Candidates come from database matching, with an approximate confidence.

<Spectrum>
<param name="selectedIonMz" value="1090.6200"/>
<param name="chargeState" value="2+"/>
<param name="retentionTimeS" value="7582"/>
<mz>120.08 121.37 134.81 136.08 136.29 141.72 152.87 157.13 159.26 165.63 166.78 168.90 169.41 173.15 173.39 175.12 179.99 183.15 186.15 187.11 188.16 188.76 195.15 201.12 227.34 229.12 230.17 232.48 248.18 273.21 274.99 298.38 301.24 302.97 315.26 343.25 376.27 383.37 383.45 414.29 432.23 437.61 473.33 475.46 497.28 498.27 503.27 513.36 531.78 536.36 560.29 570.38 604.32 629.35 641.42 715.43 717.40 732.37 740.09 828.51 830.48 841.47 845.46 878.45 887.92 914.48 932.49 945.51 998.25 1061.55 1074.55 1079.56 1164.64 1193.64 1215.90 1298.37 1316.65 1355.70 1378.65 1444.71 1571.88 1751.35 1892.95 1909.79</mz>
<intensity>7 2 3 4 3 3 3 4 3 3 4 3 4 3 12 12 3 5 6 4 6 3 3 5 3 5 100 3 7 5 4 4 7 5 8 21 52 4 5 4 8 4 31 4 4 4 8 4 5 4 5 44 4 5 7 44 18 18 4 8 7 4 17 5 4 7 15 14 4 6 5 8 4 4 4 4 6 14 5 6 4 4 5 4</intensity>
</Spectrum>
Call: [+229.1629]-SDQTALSFIYLAAPPK[+229.1629]
Est. probability: 99%
Modifications: a TMT 6/10/11-plex tag on the N-terminus and a TMT 6/10/11-plex tag on K16 | Formula: C96[13C]8H164N20[15N]2O28 | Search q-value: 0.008 | Protein match: Solute carrier family 12 member 9 (Dmel\CG10413, Q9VJ75) | Organism: Drosophila melanogaster | Stretches of unproven order: S1-D2, T4-A5, I9-Y10, L11-A12
Annotation: cleaved tag (230.17) | y1 (376.27) | y3 (570.38) | y2 (473.33) | b5 (732.37) | b6 (845.46) | b7 (932.49) | b10 (1355.70) | b2 (432.23) | b8 (1079.56) | b7-H2O (914.48) | immonium F (120.08) | y4 (641.42) | b8-H2O (1061.55) | b3 (560.29) | immonium Y (136.08)

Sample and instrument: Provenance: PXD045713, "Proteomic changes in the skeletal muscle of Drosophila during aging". Sample origin: Drosophila melanogaster. Experimental condition: run type: fraction series; strain: w1118; material: thorax (skeletal muscle), male; mixed conditions: age 1 week and 8 weeks; fraction: 6. Proteolytic enzyme: trypsin. Note that the data were acquired on Orbitrap Fusion with HCD fragmentation.